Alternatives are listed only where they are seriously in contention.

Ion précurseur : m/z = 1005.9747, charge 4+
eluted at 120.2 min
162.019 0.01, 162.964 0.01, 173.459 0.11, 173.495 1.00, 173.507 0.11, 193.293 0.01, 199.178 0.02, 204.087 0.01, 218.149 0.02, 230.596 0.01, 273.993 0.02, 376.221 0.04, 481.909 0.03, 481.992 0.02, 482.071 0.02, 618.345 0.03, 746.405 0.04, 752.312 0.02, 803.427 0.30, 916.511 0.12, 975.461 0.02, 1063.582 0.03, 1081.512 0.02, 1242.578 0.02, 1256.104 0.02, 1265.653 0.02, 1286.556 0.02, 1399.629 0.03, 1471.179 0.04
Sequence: LIDSEEDNPNTGLLFASEAHEISSGEDSFLGQELSAAK, weak, 60%
Annotation: a2 (199.178) | y2 (218.149) | y4 (376.221) | y6 (618.345) | y7 (746.405) | y8 (803.427) | y9 (916.511) | y10 (1063.582) | y12 (1265.653)

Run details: The sample under study is from Sus scrofa. Sample details: material: small intestinal submucosa; treatment: decellularized (commercial). Protein cleavage by trypsin. For these measurements the instrument was Orbitrap Fusion.